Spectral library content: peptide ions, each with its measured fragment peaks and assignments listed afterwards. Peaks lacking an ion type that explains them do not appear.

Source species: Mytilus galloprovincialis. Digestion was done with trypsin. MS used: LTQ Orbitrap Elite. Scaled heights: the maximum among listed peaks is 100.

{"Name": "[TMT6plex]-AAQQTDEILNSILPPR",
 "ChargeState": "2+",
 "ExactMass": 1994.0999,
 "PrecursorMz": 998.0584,
 "peaks": [[175.119, 23, "y1"], [230.170, 79, "cleaved tag"], [255.146, 23, "y2-NH3"], [273.212, 40, "a1"], [301.207, 63, "b1"], [344.249, 15, "a2"], [352.197, 44, "y3-NH3"], [369.224, 66, "y3"], [372.243, 36, "b2"], [472.308, 15, "a3"], [482.307, 14, "y4"], [500.303, 29, "b3"], [600.365, 22, "a4"], [628.360, 28, "b4"], [682.425, 10, "y6"], [844.434, 33, "b6"], [973.475, 100, "b7"], [1022.631, 18, "y9"], [1086.557, 75, "b8"], [1151.679, 91, "y10"], [1266.697, 21, "y11"], [1367.744, 50, "y12"], [1478.765, 21, "y13-NH3"], [1495.791, 27, "y13"], [1496.794, 30, "y13 iso1"], [1606.837, 20, "y14-NH3"], [1623.860, 58, "y14"], [1694.894, 88, "y15"]]}
P(correct): 0.99